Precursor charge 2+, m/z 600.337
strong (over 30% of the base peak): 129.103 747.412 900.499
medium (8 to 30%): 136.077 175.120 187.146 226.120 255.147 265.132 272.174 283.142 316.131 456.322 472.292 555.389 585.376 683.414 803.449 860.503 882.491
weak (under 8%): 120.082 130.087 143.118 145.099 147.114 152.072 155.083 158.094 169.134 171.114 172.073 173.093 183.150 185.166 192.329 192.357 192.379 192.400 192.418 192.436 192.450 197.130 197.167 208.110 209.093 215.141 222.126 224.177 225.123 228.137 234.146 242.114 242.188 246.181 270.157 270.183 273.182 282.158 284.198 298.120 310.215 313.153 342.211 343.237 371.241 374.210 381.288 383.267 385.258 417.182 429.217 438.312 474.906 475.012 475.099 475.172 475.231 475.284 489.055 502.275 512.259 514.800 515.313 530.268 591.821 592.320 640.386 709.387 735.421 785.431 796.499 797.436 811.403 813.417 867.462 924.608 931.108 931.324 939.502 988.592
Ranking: {"GNKPW[+31.9898]ISLPR": "90%"}
PTMs: dioxidation on W5
Chemical formula: C54H86N16O15
Monoisotopic mass: 1198.6459 Da
Share of listed intensity explained: 31%
Cleavages seen: 8 of 9
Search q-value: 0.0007
Precursor neutral mass: 1198.659 Da
Interpreted peaks: 900.499 -> y7; 585.376 -> y5; 175.120 -> y1; 272.174 -> y2; 472.292 -> y4; 283.142 -> b3-NH3; 882.491 -> y7-H2O; 255.147 -> y2-NH3; 803.449 -> y6; 429.217 -> int PW[+31.9898]I; 785.431 -> y6-H2O; 385.258 -> y3; 282.158 -> b3-H2O; 514.800 -> y8^2; 172.073 -> b2; 158.094 -> y1-NH3; 592.320 -> precursor-NH3^2 13C; 591.821 -> precursor-NH3^2

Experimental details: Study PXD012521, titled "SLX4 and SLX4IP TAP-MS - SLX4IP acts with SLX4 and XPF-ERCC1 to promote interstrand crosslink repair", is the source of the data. Organism(s): Homo sapiens. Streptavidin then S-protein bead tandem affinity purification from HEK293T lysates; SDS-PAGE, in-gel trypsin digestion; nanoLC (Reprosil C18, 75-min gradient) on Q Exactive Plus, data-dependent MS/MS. Recorded for this sample: strain: HEK293T; material: cells; genotype: stable expression of C-terminal SFB-tagged SLX4IP; treatment: untreated; extract: tandem affinity purification (streptavidin and S-protein beads). Protein cleavage by trypsin. Fragmented using HCD.